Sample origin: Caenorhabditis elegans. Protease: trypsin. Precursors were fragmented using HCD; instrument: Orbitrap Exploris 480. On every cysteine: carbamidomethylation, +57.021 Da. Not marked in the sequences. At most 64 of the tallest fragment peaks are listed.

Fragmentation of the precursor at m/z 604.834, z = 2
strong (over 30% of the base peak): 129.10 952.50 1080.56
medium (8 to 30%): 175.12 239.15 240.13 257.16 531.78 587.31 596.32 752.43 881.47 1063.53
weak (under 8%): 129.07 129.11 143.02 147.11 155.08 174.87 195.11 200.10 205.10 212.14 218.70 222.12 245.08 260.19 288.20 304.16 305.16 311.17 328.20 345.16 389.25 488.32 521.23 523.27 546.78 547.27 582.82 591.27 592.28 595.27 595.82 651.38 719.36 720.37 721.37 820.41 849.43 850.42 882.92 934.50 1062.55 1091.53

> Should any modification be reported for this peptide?
No modifications to list.

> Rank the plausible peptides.
KQAETYVTLR
Reliability: 0.99

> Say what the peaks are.
952.50 [y8]; 1080.56 [y9]; 596.32 [precursor-NH3²⁺]; 881.47 [y7]; 752.43 [y6]; 240.13 [b2-NH3]; 175.12 [y1]; 239.15 [b2-H2O]; 531.78 [y9-H2O²⁺]; 1063.53 [y9-NH3]; 257.16 [b2]; 651.38 [y5]; 488.32 [y4]; 1062.55 [y9-H2O]; 389.25 [y3]; 328.20 [b3]; 311.17 [b3-NH3]; 129.11 [imm. R]; 200.10 [internal QA]; 820.41 [b7]; 934.50 [y8-H2O]; 288.20 [y2]